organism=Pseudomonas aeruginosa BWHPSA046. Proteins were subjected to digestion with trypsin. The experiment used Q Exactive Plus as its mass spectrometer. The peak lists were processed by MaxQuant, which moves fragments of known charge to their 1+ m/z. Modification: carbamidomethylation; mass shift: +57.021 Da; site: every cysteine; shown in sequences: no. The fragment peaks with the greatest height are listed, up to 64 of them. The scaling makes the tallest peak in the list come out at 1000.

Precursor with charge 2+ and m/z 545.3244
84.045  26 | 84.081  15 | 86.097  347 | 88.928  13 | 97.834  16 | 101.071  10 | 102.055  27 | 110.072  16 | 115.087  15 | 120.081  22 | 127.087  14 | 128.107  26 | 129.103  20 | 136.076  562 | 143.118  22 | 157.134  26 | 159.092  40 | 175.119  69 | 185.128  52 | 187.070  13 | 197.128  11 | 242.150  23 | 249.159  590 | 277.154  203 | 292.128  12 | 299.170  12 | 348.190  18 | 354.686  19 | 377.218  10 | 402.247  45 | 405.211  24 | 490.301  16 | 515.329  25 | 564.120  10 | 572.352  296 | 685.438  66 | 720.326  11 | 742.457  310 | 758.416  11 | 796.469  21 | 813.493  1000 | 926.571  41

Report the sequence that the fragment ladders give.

Neutral precursor mass: 1088.634 Da, from m/z 545.3244 at charge 2+.

Series: y; read from: C-terminus; start: water plus a proton (19.018):
y1 175.119: +156.101 = R
y3 402.247: +227.128 = possibly A + R, or L/I + N, or Q + V (order not shown)
y4 515.329: +113.082 = L/I
y5 572.352: +57.023 = G
y6 685.438: +113.086 = L/I
y7 742.457: +57.019 = G
y8 813.493: +71.036 = A
y9 926.571: +113.078 = L/I
How far from the last y ion to MH+? 163.07 = Y

The b ladder begins at 1.007 (a proton) and is read from the N-terminus:
b2 277.154: +276.147 = possibly L/I + Y (order not shown)
b3 348.190: +71.036 = A
b4 405.211: +57.021 = G

The steps fix YLAGLGL(227.128 Da)R, where a mass stands for residues that they leave open. Any L could be I.

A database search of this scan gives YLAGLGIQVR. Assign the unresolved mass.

QV accounts for the 227.128 gap (calc. 227.127).
Peptide mass: 1088.634 Da (calculated).

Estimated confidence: 99%
Fragment annotation: 813.49 -> y8, 249.16 -> a2, 136.08 -> immonium Y, 86.10 -> immonium L/I, 742.46 -> y7, 572.35 -> y5, 277.15 -> b2, 175.12 -> y1, 685.44 -> y6, 185.13 -> internal LA, 402.25 -> y3, 926.57 -> y9, 84.05 -> immonium Q-NH3, 157.13 -> internal LA-CO, 515.33 -> y4, 405.21 -> b4, 242.15 -> internal IQ, 796.47 -> y8-NH3, 348.19 -> b3, 299.17 -> internal GIQ, 101.07 -> immonium Q, 377.22 -> a4